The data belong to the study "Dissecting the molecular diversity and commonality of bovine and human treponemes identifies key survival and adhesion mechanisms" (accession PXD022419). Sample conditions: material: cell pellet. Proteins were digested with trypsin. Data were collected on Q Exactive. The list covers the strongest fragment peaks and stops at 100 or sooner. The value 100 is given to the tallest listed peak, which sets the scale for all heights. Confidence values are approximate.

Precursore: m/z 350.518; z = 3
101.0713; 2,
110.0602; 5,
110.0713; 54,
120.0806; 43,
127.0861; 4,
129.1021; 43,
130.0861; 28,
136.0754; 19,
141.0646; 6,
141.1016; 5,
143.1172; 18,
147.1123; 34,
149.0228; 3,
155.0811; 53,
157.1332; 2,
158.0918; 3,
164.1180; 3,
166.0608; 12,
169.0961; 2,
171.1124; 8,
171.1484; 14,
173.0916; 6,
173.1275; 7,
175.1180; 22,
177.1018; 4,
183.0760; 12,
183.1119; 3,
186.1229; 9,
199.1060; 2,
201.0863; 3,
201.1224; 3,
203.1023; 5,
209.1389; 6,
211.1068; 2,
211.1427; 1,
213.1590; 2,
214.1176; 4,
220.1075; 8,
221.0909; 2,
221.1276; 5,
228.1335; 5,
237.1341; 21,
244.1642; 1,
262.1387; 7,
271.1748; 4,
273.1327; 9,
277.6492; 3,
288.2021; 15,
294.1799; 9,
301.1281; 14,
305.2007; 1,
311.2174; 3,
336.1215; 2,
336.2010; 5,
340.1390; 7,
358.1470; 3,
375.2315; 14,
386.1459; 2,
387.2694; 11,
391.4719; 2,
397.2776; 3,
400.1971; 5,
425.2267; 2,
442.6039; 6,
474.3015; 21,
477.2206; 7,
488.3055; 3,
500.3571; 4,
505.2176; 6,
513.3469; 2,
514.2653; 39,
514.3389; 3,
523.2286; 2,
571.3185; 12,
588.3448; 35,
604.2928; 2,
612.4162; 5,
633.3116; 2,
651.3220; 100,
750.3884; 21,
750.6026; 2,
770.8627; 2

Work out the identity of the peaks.
y5 (651.32), immonium H (110.07), immonium F (120.08), y1-H2O (129.10), y4 (514.27), y1 (147.11), y1-NH3 (130.09), y6 (750.39), int(VH) (237.13), immonium Y (136.08), int(AV-CO) (143.12), int(HY) (301.13), b2-H2O (183.08), int(HY-CO) (273.13), y2 (294.18), int(AV) (171.11), a2 (173.09), int(HYGF) (505.22), int(VH-CO) (209.14), int(VHY) (400.20), int(VVH) (336.20), int(HYG) (358.15), b2 (201.09), int(YG) (221.09)

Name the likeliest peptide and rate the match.
EAVVHYGFK (almost certain, 99%)